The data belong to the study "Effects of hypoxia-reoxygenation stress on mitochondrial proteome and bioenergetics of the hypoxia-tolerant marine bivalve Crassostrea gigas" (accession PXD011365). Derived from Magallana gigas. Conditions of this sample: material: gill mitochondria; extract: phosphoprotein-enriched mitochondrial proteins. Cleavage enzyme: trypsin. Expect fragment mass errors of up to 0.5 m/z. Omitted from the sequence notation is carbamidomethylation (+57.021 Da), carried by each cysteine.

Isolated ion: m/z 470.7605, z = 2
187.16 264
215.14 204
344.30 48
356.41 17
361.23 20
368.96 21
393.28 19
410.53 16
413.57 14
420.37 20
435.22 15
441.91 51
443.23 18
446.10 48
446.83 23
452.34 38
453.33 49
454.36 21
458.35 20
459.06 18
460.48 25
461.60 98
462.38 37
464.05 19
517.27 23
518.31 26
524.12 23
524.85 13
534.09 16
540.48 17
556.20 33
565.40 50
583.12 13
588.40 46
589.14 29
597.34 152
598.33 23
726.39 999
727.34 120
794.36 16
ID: TLEGFFVK
Posterior probability: 0.99
Chemical formula: C46H69N9O12 | Mass error: -0.1 ppm | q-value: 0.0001 | Precursor neutral mass: 939.506 Da
Peaks accounted for: 187.16: a2, 215.14: b2, 344.30: b3, 393.28: y3, 420.37: y7²⁺, 461.60: p-H2O²⁺, 597.34: y5, 598.33: y5 13C, 726.39: y6, 727.34: y6 13C